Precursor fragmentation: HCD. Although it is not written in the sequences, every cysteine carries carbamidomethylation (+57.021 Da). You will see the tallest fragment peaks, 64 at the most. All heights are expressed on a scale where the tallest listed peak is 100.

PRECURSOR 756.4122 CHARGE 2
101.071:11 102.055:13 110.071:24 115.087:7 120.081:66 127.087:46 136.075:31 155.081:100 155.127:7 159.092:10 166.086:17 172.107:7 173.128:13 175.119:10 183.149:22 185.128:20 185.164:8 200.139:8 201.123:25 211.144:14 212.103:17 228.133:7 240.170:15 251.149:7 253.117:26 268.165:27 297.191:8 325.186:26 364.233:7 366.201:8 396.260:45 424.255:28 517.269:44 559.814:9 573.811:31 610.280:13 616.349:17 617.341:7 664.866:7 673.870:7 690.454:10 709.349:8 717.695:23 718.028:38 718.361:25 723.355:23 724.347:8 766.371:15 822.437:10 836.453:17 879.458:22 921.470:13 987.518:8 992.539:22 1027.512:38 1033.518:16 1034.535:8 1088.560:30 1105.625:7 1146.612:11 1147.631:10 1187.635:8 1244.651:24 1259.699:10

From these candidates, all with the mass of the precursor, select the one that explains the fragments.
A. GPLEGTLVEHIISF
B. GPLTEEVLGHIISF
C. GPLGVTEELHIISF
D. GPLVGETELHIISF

Result: C, GPLGVTEELHIISF.

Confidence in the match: 99%
Assignments: y(1) +F = 166.086 | y(2) +S = 253.117 | y(3) +I = 366.201 | y(5) +HI = 616.349 | y(8) +EEL = 987.518 | y(9) +T = 1088.560 | y(10) +V = 1187.635 | y(11) +G = 1244.651 | b(2) +GP = 155.081 | b(3) +L = 268.165 | b(4) +G = 325.186 | b(5) +V = 424.255 | b(10)++ = 517.269 | b(11) +I = 1146.612 | b(11)++ = 573.811 | b(12) +I = 1259.699 | b(13)++ +S = 673.870 | b(13)-H2O++ = 664.866 | a(2) = 127.087 | a(3) = 240.170 | a(4) = 297.191 | a(5) = 396.260 | internal VT-CO = 173.128 | internal PL-CO = 183.149 | internal VT = 201.123 | internal PL = 211.144 | internal LH = 251.149 | internal LHI = 364.233 | Imm-E = 102.055 | Imm-H = 110.071 | Imm-F = 120.081